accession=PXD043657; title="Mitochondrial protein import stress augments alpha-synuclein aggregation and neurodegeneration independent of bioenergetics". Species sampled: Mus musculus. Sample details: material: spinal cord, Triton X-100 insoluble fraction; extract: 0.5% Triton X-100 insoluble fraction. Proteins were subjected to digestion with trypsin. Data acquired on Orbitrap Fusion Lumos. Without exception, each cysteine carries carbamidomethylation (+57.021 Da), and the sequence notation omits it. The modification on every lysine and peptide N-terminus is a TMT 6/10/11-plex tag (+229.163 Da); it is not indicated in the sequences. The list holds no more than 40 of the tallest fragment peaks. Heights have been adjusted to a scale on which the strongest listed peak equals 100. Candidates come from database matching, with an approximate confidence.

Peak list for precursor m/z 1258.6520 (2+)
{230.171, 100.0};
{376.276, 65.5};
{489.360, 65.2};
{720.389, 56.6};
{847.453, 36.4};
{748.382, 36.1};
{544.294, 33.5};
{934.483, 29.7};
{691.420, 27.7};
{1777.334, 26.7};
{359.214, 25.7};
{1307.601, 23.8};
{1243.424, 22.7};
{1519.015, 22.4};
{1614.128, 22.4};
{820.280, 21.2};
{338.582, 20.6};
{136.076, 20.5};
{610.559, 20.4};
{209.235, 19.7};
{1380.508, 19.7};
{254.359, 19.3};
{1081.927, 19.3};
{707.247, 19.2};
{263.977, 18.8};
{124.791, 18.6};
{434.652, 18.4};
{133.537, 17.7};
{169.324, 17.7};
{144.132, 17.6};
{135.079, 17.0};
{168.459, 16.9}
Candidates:
1. EGQGFVSEDEYLEISDIK [99%]
Molecular formula: C106[13C]8H176N22[15N]2O39; Calculated mass: 2515.2736 Da; Bonds covered: 9 of 17; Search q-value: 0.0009; Organism: Mus musculus; Precursor neutral mass: 2515.289 Da; Order not fixed by the main ion series: G2-Q3, G4-F5, E8-E10, Y11-I14, S15-D16
Peak annotations:
376.276	y1
489.360	y2
691.420	y4
359.214	b1
544.294	b3
748.382	b5
847.453	b6
934.483	b7
1307.601	b10
720.389	a5
136.076	immonium Y
230.171	intact tag